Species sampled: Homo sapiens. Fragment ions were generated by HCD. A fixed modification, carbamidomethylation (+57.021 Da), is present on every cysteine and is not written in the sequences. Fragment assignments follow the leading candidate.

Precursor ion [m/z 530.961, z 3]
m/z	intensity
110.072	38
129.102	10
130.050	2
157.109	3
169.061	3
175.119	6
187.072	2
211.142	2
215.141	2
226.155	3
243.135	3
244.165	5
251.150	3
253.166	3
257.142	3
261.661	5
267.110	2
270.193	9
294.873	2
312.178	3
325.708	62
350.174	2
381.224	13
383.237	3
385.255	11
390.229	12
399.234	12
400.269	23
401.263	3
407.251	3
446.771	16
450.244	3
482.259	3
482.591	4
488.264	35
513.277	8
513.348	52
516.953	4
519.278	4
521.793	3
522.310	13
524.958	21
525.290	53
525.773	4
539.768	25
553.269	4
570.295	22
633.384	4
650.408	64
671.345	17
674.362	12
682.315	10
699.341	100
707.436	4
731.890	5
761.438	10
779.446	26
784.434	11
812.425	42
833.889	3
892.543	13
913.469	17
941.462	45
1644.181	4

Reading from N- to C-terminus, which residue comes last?
That is lysine (K).

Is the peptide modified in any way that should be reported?
No, nothing to report.

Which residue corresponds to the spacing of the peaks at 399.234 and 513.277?
The spacing comes out at 114.043. That corresponds to asparagine (N), residue mass 114.043.

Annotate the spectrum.
y2+ +PK 244.165 | y3+ +R 400.269 | y4+ +I 513.348 | y5+ +H 650.408 | y5++ 325.708 | y6+ +E 779.446 | y6++ 390.229 | y7+ +L 892.543 | y7++ 446.771 | b2+ +RL 270.193 | b3+ +E 399.234 | b4+ +N 513.277 | b4++ 257.142 | b5+ +G 570.295 | b6+ +E 699.341 | b6++ 350.174 | b7+ +L 812.425 | b8+ +E 941.462 | b9++ +H 539.768 | b11++ +IR 674.362 | y1-H2O+ 129.102 | y2-H2O+ 226.155 | y3-NH3+ 383.237 | y5-NH3+ 633.384 | y6-H2O+ 761.438 | b2-NH3+ 253.166 | b3-H2O+ 381.224 | b5-NH3+ 553.269 | b6-NH3+ 682.315 | a6+ 671.345 | a7+ 784.434 | a8+ 913.469 | precursor-H2O+++ 524.958 | precursor-NH3+++ 525.290 | int GE-H2O 169.061 | int GE 187.072 | int LE 243.135 | int HI 251.150 | int EH 267.110 | int HIR 407.251 | imm(H) 110.072

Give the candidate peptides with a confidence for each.
#1 RLENGELEHIRPK (almost certain, 99%)

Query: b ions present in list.
b2, b3, b4, b5, b6, b7, b8, b9 and b11.